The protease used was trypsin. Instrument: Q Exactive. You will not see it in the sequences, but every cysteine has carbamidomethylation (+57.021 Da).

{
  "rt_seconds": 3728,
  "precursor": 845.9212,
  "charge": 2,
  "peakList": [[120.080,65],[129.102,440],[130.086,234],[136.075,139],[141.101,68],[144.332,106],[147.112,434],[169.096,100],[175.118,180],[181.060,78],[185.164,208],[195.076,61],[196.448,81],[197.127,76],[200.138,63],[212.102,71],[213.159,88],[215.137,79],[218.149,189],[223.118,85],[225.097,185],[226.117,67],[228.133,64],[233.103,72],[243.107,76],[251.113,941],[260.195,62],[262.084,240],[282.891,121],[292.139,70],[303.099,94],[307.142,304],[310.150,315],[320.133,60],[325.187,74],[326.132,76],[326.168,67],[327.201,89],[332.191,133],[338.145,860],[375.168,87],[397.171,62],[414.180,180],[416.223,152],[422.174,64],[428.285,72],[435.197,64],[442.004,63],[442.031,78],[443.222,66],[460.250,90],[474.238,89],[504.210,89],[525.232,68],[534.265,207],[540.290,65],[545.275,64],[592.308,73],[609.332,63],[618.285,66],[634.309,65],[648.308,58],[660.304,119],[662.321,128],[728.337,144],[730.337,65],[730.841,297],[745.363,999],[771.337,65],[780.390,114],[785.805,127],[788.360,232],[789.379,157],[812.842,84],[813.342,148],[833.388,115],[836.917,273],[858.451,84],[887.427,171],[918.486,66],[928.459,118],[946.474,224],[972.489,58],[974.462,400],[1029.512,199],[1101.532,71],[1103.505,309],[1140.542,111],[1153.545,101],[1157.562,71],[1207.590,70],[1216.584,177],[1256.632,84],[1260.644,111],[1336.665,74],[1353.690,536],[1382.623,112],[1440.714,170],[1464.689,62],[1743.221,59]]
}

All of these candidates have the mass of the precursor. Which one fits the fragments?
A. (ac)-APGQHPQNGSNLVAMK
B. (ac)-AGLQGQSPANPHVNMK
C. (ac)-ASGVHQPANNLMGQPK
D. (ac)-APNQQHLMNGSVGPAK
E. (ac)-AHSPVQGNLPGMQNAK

E - (ac)-AHSPVQGNLPGMQNAK. b and y ions matched to peaks: 1 for A, 1 for B, 3 for C, 3 for D and 20 for E.

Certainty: 0.99
Peak annotations: y7 745.363, b2 251.113, b3 338.145, y13 1353.690, y1-H2O 129.102, y1 147.112, a3 310.150, precursor-H2O²⁺ 836.917, y1-NH3 130.086, b9 946.474, b5 534.265, y10 1029.512, y2 218.149, int. HS 225.097, int. PGMQ 414.180, y14 1440.714, y7-NH3 728.337, y3 332.191, b6 662.321, b9-H2O 928.459, b8 833.388, y15-H2O²⁺ 780.390, y11-NH3 1140.542, y4 460.250, a2 223.118, y8 858.451, y12 1256.632, int. QN 243.107, int. PV 197.127, y13-NH3 1336.665, int. PVQ 325.187, b2-H2O 233.103, y11 1157.562, y4-NH3 443.222, int. VQ 228.133, b4 435.197, int. PVQGNL 609.332, y2-H2O 200.138, b3-H2O 320.133, y6 648.308, y9 972.489